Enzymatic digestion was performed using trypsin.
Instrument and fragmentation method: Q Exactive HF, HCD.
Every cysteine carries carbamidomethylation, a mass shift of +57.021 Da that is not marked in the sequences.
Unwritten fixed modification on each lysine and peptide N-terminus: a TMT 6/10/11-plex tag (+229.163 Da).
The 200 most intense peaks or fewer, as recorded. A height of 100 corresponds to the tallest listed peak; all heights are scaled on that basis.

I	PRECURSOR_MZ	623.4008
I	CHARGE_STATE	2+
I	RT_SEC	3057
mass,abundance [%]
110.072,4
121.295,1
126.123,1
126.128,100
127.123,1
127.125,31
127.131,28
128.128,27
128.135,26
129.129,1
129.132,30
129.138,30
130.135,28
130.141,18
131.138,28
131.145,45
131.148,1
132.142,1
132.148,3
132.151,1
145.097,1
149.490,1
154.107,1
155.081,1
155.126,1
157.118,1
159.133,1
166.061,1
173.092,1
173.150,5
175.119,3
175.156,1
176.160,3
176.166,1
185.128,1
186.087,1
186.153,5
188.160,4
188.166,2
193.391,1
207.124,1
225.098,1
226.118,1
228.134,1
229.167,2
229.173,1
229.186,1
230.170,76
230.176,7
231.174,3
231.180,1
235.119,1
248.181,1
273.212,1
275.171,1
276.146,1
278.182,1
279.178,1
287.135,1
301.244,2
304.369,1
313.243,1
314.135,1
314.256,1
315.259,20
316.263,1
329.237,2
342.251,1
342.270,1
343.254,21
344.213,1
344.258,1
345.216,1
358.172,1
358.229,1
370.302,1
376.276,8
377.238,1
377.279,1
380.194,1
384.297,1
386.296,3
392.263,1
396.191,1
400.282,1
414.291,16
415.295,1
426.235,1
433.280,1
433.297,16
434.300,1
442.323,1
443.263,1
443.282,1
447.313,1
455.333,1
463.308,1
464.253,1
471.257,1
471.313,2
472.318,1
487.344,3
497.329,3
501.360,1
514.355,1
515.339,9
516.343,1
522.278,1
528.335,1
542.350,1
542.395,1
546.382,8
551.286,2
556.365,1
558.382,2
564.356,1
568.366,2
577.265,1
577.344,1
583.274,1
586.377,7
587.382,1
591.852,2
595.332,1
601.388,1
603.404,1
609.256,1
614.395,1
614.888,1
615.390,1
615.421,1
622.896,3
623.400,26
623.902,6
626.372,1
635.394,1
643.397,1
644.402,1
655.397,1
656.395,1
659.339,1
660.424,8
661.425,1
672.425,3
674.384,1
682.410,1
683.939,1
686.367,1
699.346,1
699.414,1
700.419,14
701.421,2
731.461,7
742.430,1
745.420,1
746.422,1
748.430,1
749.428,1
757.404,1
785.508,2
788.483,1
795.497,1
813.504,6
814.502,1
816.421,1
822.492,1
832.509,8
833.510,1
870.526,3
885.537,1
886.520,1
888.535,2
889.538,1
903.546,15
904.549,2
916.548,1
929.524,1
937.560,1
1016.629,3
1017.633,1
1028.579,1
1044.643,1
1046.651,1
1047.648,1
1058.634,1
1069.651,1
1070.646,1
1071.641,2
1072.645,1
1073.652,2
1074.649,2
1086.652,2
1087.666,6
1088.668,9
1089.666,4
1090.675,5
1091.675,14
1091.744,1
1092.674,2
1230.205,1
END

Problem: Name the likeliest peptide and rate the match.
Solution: IATANLGK, probability 99%

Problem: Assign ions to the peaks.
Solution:
m/z 126.13: reporter
m/z 230.17: cleaved tag
m/z 131.15: reporter
m/z 127.13: reporter
m/z 129.14: reporter
m/z 129.13: reporter
m/z 131.14: reporter
m/z 130.14: reporter
m/z 127.13: reporter
m/z 128.13: reporter
m/z 623.40: precursor(2+)
m/z 128.14: reporter
m/z 343.25: b1
m/z 315.26: a1
m/z 130.14: reporter
m/z 414.29: b2
m/z 433.30: y2
m/z 903.55: y7
m/z 700.42: b5
m/z 515.34: b3
m/z 660.42: y4
m/z 832.51: y6
m/z 376.28: y1
m/z 546.38: y3
m/z 731.46: y5
m/z 586.38: b4
m/z 623.90: precursor(2+) iso1
m/z 813.50: b6
m/z 386.30: a2
m/z 231.17: cleaved tag iso1
m/z 487.34: a3
m/z 870.53: b7
m/z 497.33: b3-H2O
m/z 672.43: a5
m/z 132.15: reporter iso1
m/z 904.55: y7 iso1
m/z 785.51: a6
m/z 568.37: b4-H2O
m/z 701.42: b5 iso1
m/z 558.38: a4
m/z 885.54: y7-H2O
m/z 287.14: internal-TAN
m/z 316.26: a1 iso1
m/z 814.50: b6 iso1
m/z 614.89: precursor-NH3(2+)
m/z 614.40: precursor-H2O(2+)
m/z 661.43: y4 iso1
m/z 173.09: internal-AT
m/z 833.51: y6 iso1
m/z 643.40: y4-NH3
m/z 344.26: b1 iso1
m/z 886.52: y7-NH3
m/z 358.17: internal-ATAN
m/z 415.30: b2 iso1
m/z 434.30: y2 iso1
m/z 587.38: b4 iso1
m/z 516.34: b3 iso1
m/z 131.15: reporter
m/z 132.14: reporter iso1
m/z 615.39: precursor-NH3(2+) iso1
m/z 186.09: internal-AN
m/z 127.12: reporter
m/z 682.41: b5-H2O
m/z 129.13: reporter
m/z 126.12: reporter
m/z 155.08: internal-AT-H2O
m/z 145.10: internal-AT-CO
m/z 228.13: internal-NL
m/z 644.40: y4-NH3 iso1
m/z 377.28: y1 iso1
m/z 795.50: b6-H2O

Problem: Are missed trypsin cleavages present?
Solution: There are none.

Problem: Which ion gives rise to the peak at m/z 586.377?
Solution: At m/z 586.377: b4, corresponding to the first 4 residues (IATA), charge 1+.